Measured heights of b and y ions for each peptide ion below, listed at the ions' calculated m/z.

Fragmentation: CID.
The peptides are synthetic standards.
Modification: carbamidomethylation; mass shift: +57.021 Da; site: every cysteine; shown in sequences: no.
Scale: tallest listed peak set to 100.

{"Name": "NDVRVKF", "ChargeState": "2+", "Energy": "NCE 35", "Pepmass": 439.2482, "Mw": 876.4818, "peaks": {"324.713": [100, "y5 2+"],"712.410": [39, "b6"],"648.419": [37, "y5"],"166.086": [30, "y1"],"230.077": [28, "b2"],"584.315": [27, "b5"],"549.351": [23, "y4"],"356.709": [22, "b6 2+"],"329.146": [16, "b3"],"382.227": [13, "y6 2+"],"763.446": [9, "y6"],"294.181": [8, "y2"],"393.250": [7, "y3"],"485.247": [7, "b4"]}}

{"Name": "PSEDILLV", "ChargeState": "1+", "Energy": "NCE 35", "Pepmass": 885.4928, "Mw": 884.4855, "peaks": {"768.414": [100, "b7"],"655.330": [66, "b6"],"429.162": [37, "b4"],"542.246": [31, "b5"],"314.135": [5, "b3"]}}

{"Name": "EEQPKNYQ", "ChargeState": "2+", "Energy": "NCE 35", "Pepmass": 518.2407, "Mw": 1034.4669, "peaks": {"649.330": [100, "y5"],"424.183": [19, "y3"],"387.151": [14, "b3"],"147.076": [10, "y1"],"310.140": [10, "y2"],"389.198": [10, "y6 2+"],"445.206": [10, "b7 2+"],"453.719": [10, "y7 2+"]}}

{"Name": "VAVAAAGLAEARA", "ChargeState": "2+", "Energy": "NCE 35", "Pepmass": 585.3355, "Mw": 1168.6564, "peaks": {"540.812": [100, "b12 2+"],"687.378": [18, "y7"],"517.273": [14, "y5"],"446.236": [12, "y4"],"483.293": [12, "b6"],"653.398": [11, "b8"],"724.435": [11, "b9"],"758.416": [11, "y8"],"829.453": [6, "y9"],"317.193": [5, "y3"],"412.255": [5, "b5"],"853.478": [5, "b10"],"500.283": [4, "y11 2+"],"630.357": [4, "y6"],"900.490": [4, "y10"],"924.515": [4, "b11"],"246.156": [2, "y2"],"270.181": [2, "b3"],"341.218": [2, "b4"],"999.558": [2, "y11"]}}

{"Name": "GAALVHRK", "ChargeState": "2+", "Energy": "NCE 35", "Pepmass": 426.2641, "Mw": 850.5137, "peaks": {"539.341": [100, "y4"],"362.235": [88, "y6 2+"],"440.273": [86, "y3"],"723.462": [46, "y6"],"326.716": [39, "y5 2+"],"313.187": [38, "b4"],"200.103": [37, "b3"],"397.753": [37, "y7 2+"],"412.255": [26, "b5"],"705.415": [23, "b7"],"652.425": [19, "y5"],"303.214": [18, "y2"],"129.066": [17, "b2"],"549.314": [16, "b6"],"353.211": [15, "b7 2+"],"270.174": [13, "y4 2+"],"147.113": [7, "y1"]}}

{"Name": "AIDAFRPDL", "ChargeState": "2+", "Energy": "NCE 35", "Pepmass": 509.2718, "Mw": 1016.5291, "peaks": {"833.415": [100, "y7"],"647.351": [41, "y5"],"500.283": [26, "y4"],"674.362": [24, "b6"],"344.182": [21, "y3"],"718.388": [19, "y6"],"185.128": [18, "b2"],"300.155": [15, "b3"],"371.193": [15, "b4"],"417.211": [5, "y7 2+"],"518.261": [5, "b5"],"443.725": [3, "b8 2+"],"473.753": [3, "y8 2+"],"886.442": [3, "b8"]}}

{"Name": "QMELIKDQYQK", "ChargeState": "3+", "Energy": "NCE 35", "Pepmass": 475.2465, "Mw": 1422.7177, "peaks": {"405.211": [100, "y6 2+"],"461.753": [68, "y7 2+"],"518.295": [39, "y8 2+"],"582.817": [25, "y9 2+"],"372.210": [20, "b6 2+"],"681.320": [11, "y5"],"648.337": [9, "y10 2+"],"566.293": [8, "y4"],"639.313": [7, "b10 2+"],"438.235": [6, "y3"],"147.113": [4, "y1"],"341.164": [4, "y5 2+"],"389.149": [4, "b3"],"260.106": [3, "b2"],"429.723": [3, "b7 2+"],"275.171": [2, "y2"],"575.284": [2, "b9 2+"],"809.415": [2, "y6"],"615.317": [1, "b5"]}}

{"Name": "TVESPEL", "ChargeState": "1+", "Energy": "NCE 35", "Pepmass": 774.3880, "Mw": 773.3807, "peaks": {"358.197": [100, "y3"],"643.293": [69, "b6"],"445.229": [29, "y4"],"574.272": [22, "y5"],"417.198": [7, "b4"],"514.251": [5, "b5"],"330.166": [3, "b3"],"261.145": [1, "y2"]}}

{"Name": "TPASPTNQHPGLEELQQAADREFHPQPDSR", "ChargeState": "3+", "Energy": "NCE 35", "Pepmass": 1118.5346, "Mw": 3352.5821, "peaks": {"1210.583": [100, "y21 2+"],"1546.726": [42, "b28 2+"],"1499.214": [38, "y26 2+"],"1279.113": [32, "y22 2+"],"634.810": [23, "y10 2+"],"934.438": [16, "b9"],"1201.596": [12, "b12"],"1328.131": [11, "b24 2+"],"1542.729": [11, "y27 2+"],"699.342": [10, "y6"],"947.961": [9, "y16 2+"],"1400.163": [9, "y24 2+"],"1162.057": [8, "y20 2+"],"1450.687": [7, "y25 2+"],"1578.248": [7, "y28 2+"],"1268.613": [6, "y10"],"891.419": [4, "y15 2+"],"983.469": [4, "y8"],"1012.483": [4, "y17 2+"],"1077.004": [4, "y18 2+"],"1186.067": [4, "b22 2+"],"1259.601": [4, "b23 2+"],"763.361": [3, "y13 2+"],"797.379": [3, "b8"],"836.401": [3, "y7"],"1031.490": [3, "b10"],"1043.495": [3, "b20 2+"],"1088.512": [3, "b11"],"1133.546": [3, "y19 2+"],"1440.687": [3, "b26 2+"],"1525.714": [3, "y13"],"357.177": [2, "b4"],"692.324": [2, "y11 2+"],"727.842": [2, "y12 2+"],"827.390": [2, "y14 2+"],"1330.639": [2, "b13"],"1343.142": [2, "y23 2+"],"1459.681": [2, "b14"],"474.231": [1, "y4"],"602.289": [1, "y5"],"669.320": [1, "b7"],"950.463": [1, "b18 2+"],"1376.657": [1, "b25 2+"],"1489.213": [1, "b27 2+"],"1572.765": [1, "b15"]}}

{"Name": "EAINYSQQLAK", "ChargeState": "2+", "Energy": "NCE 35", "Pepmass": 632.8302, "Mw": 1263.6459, "peaks": {"674.383": [100, "y6"],"951.489": [58, "y8"],"837.446": [42, "y7"],"532.790": [40, "y9 2+"],"476.248": [25, "y8 2+"],"587.351": [18, "y5"],"459.293": [17, "y4"],"591.277": [17, "b5"],"218.150": [12, "y2"],"1118.548": [12, "b10"],"331.234": [11, "y3"],"1047.510": [9, "b9"],"314.171": [7, "b3"],"1064.573": [7, "y9"],"428.214": [6, "b4"],"934.427": [6, "b8"],"201.087": [5, "b2"],"806.368": [4, "b7"],"568.309": [3, "y10 2+"],"678.309": [2, "b6"]}}

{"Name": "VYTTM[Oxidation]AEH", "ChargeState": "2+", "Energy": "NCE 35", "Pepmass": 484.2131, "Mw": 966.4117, "peaks": {"705.287": [100, "y6"],"263.139": [30, "b2"],"604.240": [14, "y5"],"364.187": [9, "b3"],"434.679": [7, "y7 2+"],"353.147": [4, "y6 2+"],"356.156": [4, "y3"],"868.351": [4, "y7"],"503.192": [3, "y4"],"156.077": [2, "y1"],"612.270": [2, "b5"],"812.349": [1, "b7"]}}

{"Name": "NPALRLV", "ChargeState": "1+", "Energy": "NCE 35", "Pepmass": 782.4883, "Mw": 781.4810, "peaks": {"552.325": [100, "b5"],"665.409": [53, "b6"],"396.224": [22, "b4"],"571.393": [22, "y5"],"283.140": [19, "b3"],"668.445": [17, "y6"],"500.355": [12, "y4"],"387.271": [5, "y3"]}}

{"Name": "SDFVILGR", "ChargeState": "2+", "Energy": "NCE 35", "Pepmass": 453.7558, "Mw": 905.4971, "peaks": {"458.309": [100, "y4"],"350.135": [98, "b3"],"345.224": [85, "y3"],"557.377": [79, "y5"],"704.445": [78, "y6"],"232.140": [61, "y2"],"562.287": [55, "b5"],"675.371": [55, "b6"],"352.726": [48, "y6 2+"],"203.066": [26, "b2"],"175.119": [15, "y1"],"732.393": [5, "b7"],"410.240": [3, "y7 2+"],"229.658": [2, "y4 2+"],"819.472": [1, "y7"]}}

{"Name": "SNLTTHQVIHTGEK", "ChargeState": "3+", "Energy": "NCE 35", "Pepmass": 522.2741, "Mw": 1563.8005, "peaks": {"682.370": [100, "y12 2+"],"625.828": [64, "y11 2+"],"575.304": [27, "y10 2+"],"202.082": [19, "b2"],"684.367": [11, "y6"],"709.855": [11, "b13 2+"],"571.283": [10, "y5"],"315.166": [5, "b3"],"434.225": [5, "y4"],"566.299": [5, "b10 2+"],"616.823": [5, "b11 2+"],"739.392": [5, "y13 2+"],"416.214": [3, "b4"],"456.251": [3, "y8 2+"],"783.436": [3, "y7"],"286.145": [2, "y5 2+"],"333.177": [2, "y3"],"391.693": [2, "b7 2+"],"441.227": [2, "b8 2+"],"497.769": [2, "b9 2+"],"517.262": [2, "b5"],"654.321": [2, "b6"],"881.448": [2, "b8"],"911.495": [2, "y8"],"342.687": [1, "y6 2+"],"782.379": [1, "b7"]}}